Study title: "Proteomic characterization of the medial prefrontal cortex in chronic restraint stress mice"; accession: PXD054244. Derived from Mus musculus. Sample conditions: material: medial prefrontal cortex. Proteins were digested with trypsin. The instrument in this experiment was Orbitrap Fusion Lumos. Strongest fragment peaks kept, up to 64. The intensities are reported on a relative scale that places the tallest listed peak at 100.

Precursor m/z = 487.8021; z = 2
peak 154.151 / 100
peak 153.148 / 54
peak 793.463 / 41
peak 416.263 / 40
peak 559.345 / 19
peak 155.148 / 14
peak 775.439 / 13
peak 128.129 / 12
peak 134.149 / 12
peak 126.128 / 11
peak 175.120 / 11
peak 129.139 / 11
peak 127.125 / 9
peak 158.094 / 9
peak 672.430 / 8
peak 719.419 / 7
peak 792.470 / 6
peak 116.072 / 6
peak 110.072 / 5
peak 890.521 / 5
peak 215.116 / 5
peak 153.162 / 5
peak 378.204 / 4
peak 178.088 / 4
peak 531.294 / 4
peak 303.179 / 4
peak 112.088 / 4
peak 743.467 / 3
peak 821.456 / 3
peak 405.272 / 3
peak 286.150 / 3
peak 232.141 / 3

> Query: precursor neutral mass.
Applying (m/z − 1.00728) × 2 yields 973.590 Da.

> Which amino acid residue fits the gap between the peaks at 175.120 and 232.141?
Subtraction gives 57.021, which matches the residue mass of glycine (G) (57.021).

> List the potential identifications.
FRAIAIAGR
Estimated probability: 98%

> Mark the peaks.
immonium R-NH3 at 112.088, y1-NH3 at 158.094, y1 at 175.120, y2-NH3 at 215.116, y2 at 232.141, y3-NH3 at 286.150, y3 at 303.179, y4 at 416.263, b5 at 559.345, b6 at 672.430, b7 at 743.467

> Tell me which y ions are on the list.
y1, y2, y3 and y4.